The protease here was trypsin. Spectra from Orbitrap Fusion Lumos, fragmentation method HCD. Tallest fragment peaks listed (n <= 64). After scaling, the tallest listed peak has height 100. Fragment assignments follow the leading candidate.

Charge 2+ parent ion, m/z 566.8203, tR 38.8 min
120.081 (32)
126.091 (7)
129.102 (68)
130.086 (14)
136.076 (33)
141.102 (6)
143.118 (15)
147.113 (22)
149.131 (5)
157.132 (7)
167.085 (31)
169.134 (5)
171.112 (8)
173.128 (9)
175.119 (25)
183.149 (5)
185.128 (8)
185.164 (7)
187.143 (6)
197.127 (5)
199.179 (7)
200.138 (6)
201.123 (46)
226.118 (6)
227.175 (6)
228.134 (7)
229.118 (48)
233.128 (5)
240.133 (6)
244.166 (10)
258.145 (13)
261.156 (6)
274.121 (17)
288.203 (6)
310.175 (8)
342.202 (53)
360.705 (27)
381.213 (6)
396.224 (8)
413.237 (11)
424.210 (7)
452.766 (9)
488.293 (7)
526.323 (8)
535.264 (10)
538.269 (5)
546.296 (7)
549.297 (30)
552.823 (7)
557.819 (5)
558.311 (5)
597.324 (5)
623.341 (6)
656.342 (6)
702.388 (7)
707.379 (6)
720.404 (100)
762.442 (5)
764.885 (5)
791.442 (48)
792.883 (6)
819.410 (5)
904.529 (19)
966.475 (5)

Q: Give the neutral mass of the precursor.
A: Evaluating 2 × (m/z − 1.00728) gives 1131.626 Da.

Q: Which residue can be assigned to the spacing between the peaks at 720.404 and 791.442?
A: The spacing of 71.038 matches alanine (A), whose residue mass is 71.037.

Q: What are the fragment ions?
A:
147.11 → y1 +K
261.16 → y3 +GG
720.40 → y7
360.71 → y7^2
791.44 → y8 +A
396.22 → y8^2
904.53 → y9 +L
452.77 → y9^2
229.12 → b2 +DL
342.20 → b3 +L
413.24 → b4 +A
129.10 → y1-18
130.09 → y1-17
201.12 → a2
557.82 → precursor-18^2
558.31 → precursor-17^2
157.13 → int(LA-28)
185.13 → int(LA)
199.18 → int(LL-28)
200.14 → int(AK)
227.18 → int(LL)
136.08 → Y immonium

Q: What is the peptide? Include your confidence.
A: DLLAPYAKGGK
Conf.: near certain, 99%
Could also be: none found

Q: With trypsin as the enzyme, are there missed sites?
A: The chain stayed uncut after K8, which makes 1.

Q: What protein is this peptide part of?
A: ATP synthase F(1) complex subunit beta, mitochondrial (ATP5F1B, P06576), residues 191 to 201.

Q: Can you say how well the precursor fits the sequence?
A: With a calculated m/z of 566.8217, the error comes to -2.4 ppm.